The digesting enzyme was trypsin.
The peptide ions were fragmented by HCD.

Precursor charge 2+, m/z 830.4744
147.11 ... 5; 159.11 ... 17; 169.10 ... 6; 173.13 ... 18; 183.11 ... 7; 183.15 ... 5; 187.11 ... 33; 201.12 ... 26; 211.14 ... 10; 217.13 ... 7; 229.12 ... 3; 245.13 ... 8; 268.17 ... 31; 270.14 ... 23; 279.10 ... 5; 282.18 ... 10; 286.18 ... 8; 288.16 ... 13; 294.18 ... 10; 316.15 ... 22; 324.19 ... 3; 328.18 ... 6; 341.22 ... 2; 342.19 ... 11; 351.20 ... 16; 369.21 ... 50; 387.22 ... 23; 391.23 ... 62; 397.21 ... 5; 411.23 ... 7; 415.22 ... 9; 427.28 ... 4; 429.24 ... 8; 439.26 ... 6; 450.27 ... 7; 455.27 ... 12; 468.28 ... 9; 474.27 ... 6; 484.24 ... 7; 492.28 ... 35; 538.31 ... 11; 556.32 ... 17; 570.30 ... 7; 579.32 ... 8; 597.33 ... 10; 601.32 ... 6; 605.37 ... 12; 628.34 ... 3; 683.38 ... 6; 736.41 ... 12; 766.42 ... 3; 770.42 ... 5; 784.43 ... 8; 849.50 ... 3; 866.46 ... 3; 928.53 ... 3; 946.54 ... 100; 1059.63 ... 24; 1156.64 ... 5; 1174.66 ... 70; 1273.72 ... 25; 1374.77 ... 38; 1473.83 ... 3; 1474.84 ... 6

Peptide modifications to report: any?
No, there is none to report.

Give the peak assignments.
- 147.11: y(1)
- 294.18: y(2)
- 391.23: y(3)
- 492.28: y(4)
- 605.37: y(5)
- 736.41: y(6)
- 849.50: y(7)
- 946.54: y(8)
- 1059.63: y(9)
- 1174.66: y(10)
- 1273.72: y(11)
- 1374.77: y(12)
- 1473.83: y(13)
- 187.11: b(2)
- 286.18: b(3)
- 387.22: b(4)
- 601.32: b(6)
- 474.27: y(4)-H2O
- 928.53: y(8)-H2O
- 1156.64: y(10)-H2O
- 579.32: y(10)-NH3++
- 169.10: b(2)-H2O
- 268.17: b(3)-H2O
- 369.21: b(4)-H2O
- 468.28: b(5)-H2O
- 159.11: a(2)
- 173.13: VT-CO internal
- 183.11: VT-H2O internal
- 183.15: LP-CO internal
- 201.12: VT internal
- 211.14: LP internal
- 217.13: PF-CO internal
- 229.12: DL internal
- 245.13: PF internal
- 270.14: SVT-H2O internal
- 288.16: SVT internal
- 316.15: TVD internal
- 328.18: VDL internal
- 342.19: PLM internal
- 415.22: VTVD internal
- 429.24: TVDL internal
- 439.26: DLPL internal
- 455.27: LPLM internal
- 556.32: PLMLT internal

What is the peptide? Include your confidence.
VSVTVDLPLMLTPFK 0.99